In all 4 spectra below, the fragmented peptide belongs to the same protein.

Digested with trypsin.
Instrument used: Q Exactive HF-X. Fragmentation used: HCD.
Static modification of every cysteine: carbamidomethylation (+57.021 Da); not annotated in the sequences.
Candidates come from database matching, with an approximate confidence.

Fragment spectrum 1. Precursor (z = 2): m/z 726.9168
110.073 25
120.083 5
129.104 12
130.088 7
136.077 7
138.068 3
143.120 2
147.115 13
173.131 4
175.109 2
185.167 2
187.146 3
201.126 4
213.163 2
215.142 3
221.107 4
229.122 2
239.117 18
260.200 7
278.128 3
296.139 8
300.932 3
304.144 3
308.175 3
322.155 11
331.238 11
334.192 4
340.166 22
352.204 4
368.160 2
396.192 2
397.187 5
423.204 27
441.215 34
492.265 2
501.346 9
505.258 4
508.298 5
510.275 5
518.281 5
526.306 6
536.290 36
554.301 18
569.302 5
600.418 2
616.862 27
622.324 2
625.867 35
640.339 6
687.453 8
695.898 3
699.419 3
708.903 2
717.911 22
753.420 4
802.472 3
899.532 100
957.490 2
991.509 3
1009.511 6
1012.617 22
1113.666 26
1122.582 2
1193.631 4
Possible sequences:
1. TTHTIPDSVGIALK	confident, 99%
Marked peaks:
110.073 25 H immonium
120.083 5 ?
129.104 12 y1-H2O
130.088 7 y1-NH3
136.077 7 ?
138.068 3 ?
143.120 2 ?
147.115 13 y1
173.131 4 ?
175.109 2 a2
185.167 2 ?
187.146 3 int(TI-CO)
201.126 4 ?
213.163 2 ?
215.142 3 int(TI)
221.107 4 int(TH-H2O)
229.122 2 ?
239.117 18 int(TH)
260.200 7 y2
278.128 3 ?
296.139 8 ?
300.932 3 ?
304.144 3 ?
308.175 3 ?
322.155 11 b3-H2O
331.238 11 y3
334.192 4 int(HTI-H2O)
340.166 22 b3
352.204 4 int(HTI)
368.160 2 ?
396.192 2 ?
397.187 5 ?
423.204 27 b4-H2O
441.215 34 b4
492.265 2 ?
501.346 9 y5
505.258 4 b10²⁺
508.298 5 ?
510.275 5 ?
518.281 5 ?
526.306 6 a5
536.290 36 b5-H2O
554.301 18 b5
569.302 5 int(PDSVGI)
600.418 2 y6
616.862 27 y12-H2O²⁺
622.324 2 ?
625.867 35 y12²⁺
640.339 6 ?
687.453 8 y7
695.898 3 ?
699.419 3 ?
708.903 2 ?
717.911 22 precursor-H2O²⁺
753.420 4 ?
802.472 3 y8
899.532 100 y9
957.490 2 ?
991.509 3 ?
1009.511 6 b10
1012.617 22 y10
1113.666 26 y11
1122.582 2 ?
1193.631 4 b12

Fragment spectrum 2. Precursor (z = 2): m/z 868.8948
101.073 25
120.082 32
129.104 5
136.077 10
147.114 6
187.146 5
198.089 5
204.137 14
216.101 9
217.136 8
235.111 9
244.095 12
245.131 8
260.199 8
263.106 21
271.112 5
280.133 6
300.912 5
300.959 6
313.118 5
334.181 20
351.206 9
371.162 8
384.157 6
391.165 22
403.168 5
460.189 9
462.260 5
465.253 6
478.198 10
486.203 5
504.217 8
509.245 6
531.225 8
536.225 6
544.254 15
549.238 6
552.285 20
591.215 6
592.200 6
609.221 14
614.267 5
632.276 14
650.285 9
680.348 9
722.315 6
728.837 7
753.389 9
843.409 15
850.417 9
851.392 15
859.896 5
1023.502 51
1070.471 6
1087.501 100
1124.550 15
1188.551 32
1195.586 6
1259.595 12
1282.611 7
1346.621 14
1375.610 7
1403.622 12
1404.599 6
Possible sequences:
1. FDQSATPM[Oxidation]YQSNFGK	confident, 99%
Marked peaks:
101.073 25 Q immonium
120.082 32 F immonium
129.104 5 y1-H2O
136.077 10 Y immonium
147.114 6 y1
187.146 5 ?
198.089 5 int(QS-H2O)
204.137 14 y2
216.101 9 int(QS)
217.136 8 ?
235.111 9 a2
244.095 12 int(DQ)
245.131 8 ?
260.199 8 ?
263.106 21 b2
271.112 5 ?
280.133 6 ?
300.912 5 ?
300.959 6 ?
313.118 5 ?
334.181 20 y3-NH3
351.206 9 y3
371.162 8 ?
384.157 6 ?
391.165 22 b3
403.168 5 ?
460.189 9 b4-H2O
462.260 5 ?
465.253 6 y4
478.198 10 b4
486.203 5 ?
504.217 8 ?
509.245 6 ?
531.225 8 b5-H2O
536.225 6 int(PM[Oxidation]YQ)
544.254 15 y9²⁺
549.238 6 b5
552.285 20 y5
591.215 6 ?
592.200 6 ?
609.221 14 ?
614.267 5 ?
632.276 14 b6-H2O
650.285 9 b6
680.348 9 y6
722.315 6 ?
728.837 7 y13-H2O²⁺
753.389 9 ?
843.409 15 y7
850.417 9 ?
851.392 15 ?
859.896 5 precursor-H2O²⁺
1023.502 51 y9-CH4SO
1070.471 6 y9-NH3
1087.501 100 y9
1124.550 15 y10-CH4SO
1188.551 32 y10
1195.586 6 y11-CH4SO
1259.595 12 y11
1282.611 7 ?
1346.621 14 y12
1375.610 7 ?
1403.622 12 ?
1404.599 6 ?

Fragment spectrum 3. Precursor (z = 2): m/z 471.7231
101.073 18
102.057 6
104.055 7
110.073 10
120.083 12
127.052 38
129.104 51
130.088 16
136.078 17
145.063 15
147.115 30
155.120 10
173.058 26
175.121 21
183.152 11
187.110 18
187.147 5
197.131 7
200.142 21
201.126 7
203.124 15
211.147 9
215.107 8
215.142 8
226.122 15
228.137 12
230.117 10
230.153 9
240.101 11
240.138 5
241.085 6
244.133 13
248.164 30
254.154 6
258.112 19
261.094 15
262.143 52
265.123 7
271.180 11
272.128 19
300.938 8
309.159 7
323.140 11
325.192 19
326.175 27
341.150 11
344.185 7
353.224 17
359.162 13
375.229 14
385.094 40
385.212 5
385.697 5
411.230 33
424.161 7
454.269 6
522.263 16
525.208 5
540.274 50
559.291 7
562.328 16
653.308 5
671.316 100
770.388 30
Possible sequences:
1. GDVMEYTK	confident, 99%
Marked peaks:
101.073 18 ?
102.057 6 E immonium
104.055 7 M immonium
110.073 10 ?
120.083 12 ?
127.052 38 ?
129.104 51 y1-H2O
130.088 16 y1-NH3
136.078 17 Y immonium
145.063 15 a2
147.115 30 y1
155.120 10 ?
173.058 26 b2
175.121 21 ?
183.152 11 ?
187.110 18 ?
187.147 5 ?
197.131 7 ?
200.142 21 ?
201.126 7 ?
203.124 15 ?
211.147 9 ?
215.107 8 ?
215.142 8 ?
226.122 15 ?
228.137 12 ?
230.117 10 ?
230.153 9 y2-H2O
240.101 11 ?
240.138 5 ?
241.085 6 ?
244.133 13 a3
248.164 30 y2
254.154 6 ?
258.112 19 ?
261.094 15 ?
262.143 52 ?
265.123 7 ?
271.180 11 ?
272.128 19 b3
300.938 8 ?
309.159 7 ?
323.140 11 ?
325.192 19 ?
326.175 27 ?
341.150 11 ?
344.185 7 ?
353.224 17 ?
359.162 13 ?
375.229 14 ?
385.094 40 ?
385.212 5 ?
385.697 5 y6²⁺
411.230 33 y3
424.161 7 int(MEY)
454.269 6 ?
522.263 16 y4-H2O
525.208 5 int(MEYT)
540.274 50 y4
559.291 7 ?
562.328 16 ?
653.308 5 y5-H2O
671.316 100 y5
770.388 30 y6

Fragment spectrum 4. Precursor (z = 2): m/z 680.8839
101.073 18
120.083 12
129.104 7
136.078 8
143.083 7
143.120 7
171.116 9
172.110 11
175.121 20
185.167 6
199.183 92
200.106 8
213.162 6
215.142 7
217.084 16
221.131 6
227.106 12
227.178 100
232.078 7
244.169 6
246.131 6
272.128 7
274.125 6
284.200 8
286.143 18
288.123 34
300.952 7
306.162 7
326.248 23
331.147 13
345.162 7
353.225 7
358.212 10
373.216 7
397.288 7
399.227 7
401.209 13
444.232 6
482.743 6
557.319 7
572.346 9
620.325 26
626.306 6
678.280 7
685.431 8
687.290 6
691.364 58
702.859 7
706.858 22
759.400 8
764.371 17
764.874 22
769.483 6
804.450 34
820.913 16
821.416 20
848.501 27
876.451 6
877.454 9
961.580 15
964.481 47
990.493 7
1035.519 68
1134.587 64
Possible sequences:
1. IIVACIASNIMR	confident, 99%
Marked peaks:
101.073 18 ?
120.083 12 ?
129.104 7 ?
136.078 8 ?
143.083 7 ?
143.120 7 int(VA-CO)
171.116 9 int(VA)
172.110 11 ?
175.121 20 y1
185.167 6 int(IV-CO)
199.183 92 a2
200.106 8 ?
213.162 6 int(IV)
215.142 7 ?
217.084 16 ?
221.131 6 ?
227.106 12 ?
227.178 100 b2
232.078 7 int(AC)
244.169 6 ?
246.131 6 int(CI-CO)
272.128 7 ?
274.125 6 int(CI)
284.200 8 int(IVA)
286.143 18 ?
288.123 34 ?
300.952 7 ?
306.162 7 y2
326.248 23 b3
331.147 13 int(VAC)
345.162 7 int(ACI)
353.225 7 ?
358.212 10 ?
373.216 7 ?
397.288 7 b4
399.227 7 ?
401.209 13 ?
444.232 6 int(IVAC)
482.743 6 y8²⁺
557.319 7 b5
572.346 9 ?
620.325 26 y5
626.306 6 ?
678.280 7 ?
685.431 8 ?
687.290 6 ?
691.364 58 y6
702.859 7 ?
706.858 22 ?
759.400 8 ?
764.371 17 ?
764.874 22 ?
769.483 6 ?
804.450 34 y7
820.913 16 ?
821.416 20 ?
848.501 27 ?
876.451 6 ?
877.454 9 ?
961.580 15 ?
964.481 47 y8
990.493 7 ?
1035.519 68 y9
1134.587 64 y10

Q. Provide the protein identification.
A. Ribonuclease J (rnj, A0AAW9K6W0, Carnobacterium maltaromaticum).

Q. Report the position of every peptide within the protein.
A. TTHTIPDSVGIALK (136-149), FDQSATPMYQSNFGK (163-177), IIVACIASNIMR (223-234), GDVMEYTK (416-423).

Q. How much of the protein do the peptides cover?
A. The protein has 563 residues and they cover 49 of them (9%).